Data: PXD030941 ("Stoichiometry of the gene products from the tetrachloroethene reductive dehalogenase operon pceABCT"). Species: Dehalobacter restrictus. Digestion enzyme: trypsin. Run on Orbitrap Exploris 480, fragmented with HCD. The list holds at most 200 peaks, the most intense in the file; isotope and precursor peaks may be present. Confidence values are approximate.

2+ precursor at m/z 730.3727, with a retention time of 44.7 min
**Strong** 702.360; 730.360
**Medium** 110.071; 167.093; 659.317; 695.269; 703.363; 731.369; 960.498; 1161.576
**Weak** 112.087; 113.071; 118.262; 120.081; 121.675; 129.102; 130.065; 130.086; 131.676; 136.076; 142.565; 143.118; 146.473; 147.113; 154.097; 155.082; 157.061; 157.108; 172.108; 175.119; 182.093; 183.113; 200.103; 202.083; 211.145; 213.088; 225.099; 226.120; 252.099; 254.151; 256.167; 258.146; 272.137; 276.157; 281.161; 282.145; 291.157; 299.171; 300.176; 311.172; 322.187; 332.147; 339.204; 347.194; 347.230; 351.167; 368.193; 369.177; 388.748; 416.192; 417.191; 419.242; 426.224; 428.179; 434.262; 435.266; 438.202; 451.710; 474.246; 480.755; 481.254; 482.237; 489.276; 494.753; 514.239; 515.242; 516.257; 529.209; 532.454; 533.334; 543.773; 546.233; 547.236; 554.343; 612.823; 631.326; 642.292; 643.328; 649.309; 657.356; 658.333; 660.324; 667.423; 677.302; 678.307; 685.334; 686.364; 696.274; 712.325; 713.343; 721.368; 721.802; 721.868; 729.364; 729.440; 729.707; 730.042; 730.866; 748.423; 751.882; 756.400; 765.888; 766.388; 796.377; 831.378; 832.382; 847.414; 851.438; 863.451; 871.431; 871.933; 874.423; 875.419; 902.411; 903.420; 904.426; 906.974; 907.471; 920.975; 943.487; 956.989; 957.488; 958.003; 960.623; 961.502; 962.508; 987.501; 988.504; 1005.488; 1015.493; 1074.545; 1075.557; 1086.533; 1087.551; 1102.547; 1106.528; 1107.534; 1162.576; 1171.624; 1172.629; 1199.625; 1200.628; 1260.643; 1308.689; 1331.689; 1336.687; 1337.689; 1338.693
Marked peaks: 147.113 -> y1 +K | 347.230 -> y3 +SI | 434.262 -> y4 +S | 533.334 -> y5 +V | 748.423 -> y7 +NT | 863.451 -> y8 +D | 960.498 -> y9 +P | 480.755 -> y9 2+ | 1074.545 -> y10 +N | 1161.576 -> y11 +S | 1260.643 -> y12 +V | 1331.689 -> y13 +A | 200.103 -> b2 +QA | 299.171 -> b3 +V | 712.325 -> b7 | 129.102 -> y1-H2O | 130.086 -> y1-NH3 | 943.487 -> y9-NH3 | 182.093 -> b2-H2O | 281.161 -> b3-H2O | 282.145 -> b3-NH3 | 368.193 -> b4-H2O | 369.177 -> b4-NH3 | 482.237 -> b5-H2O | 172.108 -> a2 | 721.368 -> precursor-H2O 2+ | 721.868 -> precursor-NH3 2+ | 258.146 -> int(AVS) | 428.179 -> int(PDNT) | 300.176 -> b3 13C | 435.266 -> y4 13C | 481.254 -> y9 2+ 13C | 961.502 -> y9 13C | 962.508 -> y9 13C2 | 1075.557 -> y10 13C | 1162.576 -> y11 13C
Rank 1: QAVSNPDNTVSSIK
Confidence in the match: confident, 99%
Modified residues: none
Calculated mass: 1458.7314 Da
Precursor mass error: -0.4 ppm
Matched intensity: 26%
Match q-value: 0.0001
Protein: Chaperone protein DnaK (dnaK, A0A857DFR9)
Protein positions: 57-70
Organism: Dehalobacter restrictus
Neutral mass: 1458.731 Da
Residues the ladder does not order: N8-T9, S12-I13